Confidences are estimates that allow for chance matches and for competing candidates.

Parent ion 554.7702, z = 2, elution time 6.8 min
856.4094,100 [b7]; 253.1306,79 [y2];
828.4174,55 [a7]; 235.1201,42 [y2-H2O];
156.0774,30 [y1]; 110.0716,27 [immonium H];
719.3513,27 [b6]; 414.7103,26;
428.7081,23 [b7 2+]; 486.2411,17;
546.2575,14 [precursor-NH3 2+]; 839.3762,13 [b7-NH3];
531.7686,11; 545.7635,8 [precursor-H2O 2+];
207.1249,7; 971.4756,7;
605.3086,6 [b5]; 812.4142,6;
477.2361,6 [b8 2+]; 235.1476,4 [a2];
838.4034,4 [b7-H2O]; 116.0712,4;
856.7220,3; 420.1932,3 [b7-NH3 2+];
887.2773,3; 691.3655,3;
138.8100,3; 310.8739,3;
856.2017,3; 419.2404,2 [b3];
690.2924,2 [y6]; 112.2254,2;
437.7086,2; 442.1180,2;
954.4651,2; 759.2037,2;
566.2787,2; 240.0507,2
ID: VYRGENHPH (prob. 0.98)
Molecular formula: C48H69N17O14
Theoretical neutral mass: 1107.5210 Da
Mass error: +4.4 ppm
Matched intensity: 80%
Bond coverage: 5 of 8
From protein: Large ribosomal subunit protein uL13 (rplM, A0A1M6GB11)
Residues: 125-133
Peptide ends: one end was not made by the enzyme

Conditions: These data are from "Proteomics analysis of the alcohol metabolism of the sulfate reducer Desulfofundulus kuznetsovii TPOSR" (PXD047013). Origin (species): Desulfofundulus sp. TPOSR. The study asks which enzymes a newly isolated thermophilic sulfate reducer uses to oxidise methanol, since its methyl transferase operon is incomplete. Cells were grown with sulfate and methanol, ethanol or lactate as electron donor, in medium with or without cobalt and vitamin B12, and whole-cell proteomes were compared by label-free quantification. Conditions of this sample: strain: TPOSR (DSM 110707); genome: GCF_011393055.1; material: cells; treatment: lactate (20 mM) as electron donor; time: mid-exponential phase. Proteolysis: trypsin. Data were collected with HCD fragmentation on Orbitrap Exploris 480.